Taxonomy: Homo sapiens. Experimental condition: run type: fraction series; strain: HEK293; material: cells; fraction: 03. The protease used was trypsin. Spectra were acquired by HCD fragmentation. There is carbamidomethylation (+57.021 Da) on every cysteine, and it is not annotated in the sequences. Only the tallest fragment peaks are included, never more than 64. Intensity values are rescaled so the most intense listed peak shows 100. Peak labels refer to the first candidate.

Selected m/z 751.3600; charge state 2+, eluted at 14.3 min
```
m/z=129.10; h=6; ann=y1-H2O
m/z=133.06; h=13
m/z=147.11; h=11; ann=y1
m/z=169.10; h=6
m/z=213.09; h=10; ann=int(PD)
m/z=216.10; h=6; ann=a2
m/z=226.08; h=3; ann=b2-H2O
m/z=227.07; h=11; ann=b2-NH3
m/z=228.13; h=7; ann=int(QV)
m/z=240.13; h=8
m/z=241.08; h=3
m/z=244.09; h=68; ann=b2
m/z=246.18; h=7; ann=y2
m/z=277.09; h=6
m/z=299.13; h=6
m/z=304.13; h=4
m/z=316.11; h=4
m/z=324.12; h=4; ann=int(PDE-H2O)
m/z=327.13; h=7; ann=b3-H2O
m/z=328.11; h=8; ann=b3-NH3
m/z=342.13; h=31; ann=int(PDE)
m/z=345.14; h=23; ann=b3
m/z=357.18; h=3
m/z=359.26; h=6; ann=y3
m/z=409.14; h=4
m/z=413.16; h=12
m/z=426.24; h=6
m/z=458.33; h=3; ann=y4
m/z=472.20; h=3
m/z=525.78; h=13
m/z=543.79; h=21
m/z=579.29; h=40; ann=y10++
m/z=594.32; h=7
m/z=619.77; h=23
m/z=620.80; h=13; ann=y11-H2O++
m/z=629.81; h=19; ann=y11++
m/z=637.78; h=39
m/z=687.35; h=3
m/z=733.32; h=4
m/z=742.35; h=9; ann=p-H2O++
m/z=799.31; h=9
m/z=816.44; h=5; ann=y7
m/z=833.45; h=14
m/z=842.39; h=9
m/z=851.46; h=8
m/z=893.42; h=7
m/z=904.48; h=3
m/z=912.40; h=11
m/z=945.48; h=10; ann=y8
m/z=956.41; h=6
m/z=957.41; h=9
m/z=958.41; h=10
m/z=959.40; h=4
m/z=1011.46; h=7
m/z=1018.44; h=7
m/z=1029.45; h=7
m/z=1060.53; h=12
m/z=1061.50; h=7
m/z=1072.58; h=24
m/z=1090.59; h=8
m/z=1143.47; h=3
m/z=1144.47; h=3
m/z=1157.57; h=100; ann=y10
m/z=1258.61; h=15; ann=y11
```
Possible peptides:
1. DQTPDEN(+0.98)DQVIVK (prob. 0.50)
2. DQTPDENDQ(+0.98)VIVK (prob. 0.45)
From protein: Insulin-like growth factor 2 mRNA-binding protein 1 (IGF2BP1, Q9NZI8) | Protein positions: 526-538